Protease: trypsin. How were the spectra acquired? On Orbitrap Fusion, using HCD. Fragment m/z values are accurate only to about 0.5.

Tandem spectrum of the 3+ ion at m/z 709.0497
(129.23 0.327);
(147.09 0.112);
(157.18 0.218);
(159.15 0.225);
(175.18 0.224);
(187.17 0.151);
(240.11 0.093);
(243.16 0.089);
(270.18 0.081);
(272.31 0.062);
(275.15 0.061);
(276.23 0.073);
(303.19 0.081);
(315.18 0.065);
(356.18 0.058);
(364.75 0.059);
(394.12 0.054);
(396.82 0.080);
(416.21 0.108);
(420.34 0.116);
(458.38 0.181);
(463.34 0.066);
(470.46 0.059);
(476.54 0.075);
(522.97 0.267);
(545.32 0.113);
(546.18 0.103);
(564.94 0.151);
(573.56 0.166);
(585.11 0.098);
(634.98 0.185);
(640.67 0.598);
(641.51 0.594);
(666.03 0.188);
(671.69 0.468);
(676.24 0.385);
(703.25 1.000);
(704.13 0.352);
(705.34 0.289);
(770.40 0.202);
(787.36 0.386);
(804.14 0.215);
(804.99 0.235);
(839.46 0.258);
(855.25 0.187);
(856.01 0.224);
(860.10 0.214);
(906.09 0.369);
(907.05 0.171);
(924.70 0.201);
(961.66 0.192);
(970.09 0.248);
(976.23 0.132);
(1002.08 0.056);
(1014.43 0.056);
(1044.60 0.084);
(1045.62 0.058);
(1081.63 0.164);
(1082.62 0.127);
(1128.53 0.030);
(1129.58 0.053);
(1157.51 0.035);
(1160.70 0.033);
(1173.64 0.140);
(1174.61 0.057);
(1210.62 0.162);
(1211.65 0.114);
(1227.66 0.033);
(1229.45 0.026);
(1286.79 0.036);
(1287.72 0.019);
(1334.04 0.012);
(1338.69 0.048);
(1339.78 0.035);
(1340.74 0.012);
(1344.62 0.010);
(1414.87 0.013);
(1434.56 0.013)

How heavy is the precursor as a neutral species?
2124.127 Da, which is the difference m/z − 1.00728 multiplied by 3.

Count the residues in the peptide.
Length: 17 residues.

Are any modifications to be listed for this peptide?
No reportable modification.

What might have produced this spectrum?
LRQLEAQLEEKNQELQR
Confidence in the match: 99%

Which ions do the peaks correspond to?
175.18	y1
303.19	y2
416.21	y3
545.32	y4
787.36	y6
394.12	y6++
458.38	y7++
1044.60	y8
522.97	y8++
1173.64	y9
1286.79	y10
1414.87	y11
671.69	y16+++
270.18	b2
640.67	b5
356.18	b6++
839.46	b7
420.34	b7++
1081.63	b9
1210.62	b10
1338.69	b11
976.23	b16++
157.18	y1-H2O
770.40	y6-NH3
634.98	y10-H2O++
703.25	precursor-H2O+++
1045.62	y8 M+1
1082.62	b9 M+1
1174.61	y9 M+1
1211.65	b10 M+1
1287.72	y10 M+1
1339.78	b11 M+1

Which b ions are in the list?
b2, b5, b6, b7, b9, b10, b11 and b16.

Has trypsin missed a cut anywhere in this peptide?
2 missed, following R2 and K11.

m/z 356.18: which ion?
The signal at m/z 356.18 corresponds to b6++, namely the first 6 residues (LRQLEA), charge 2+.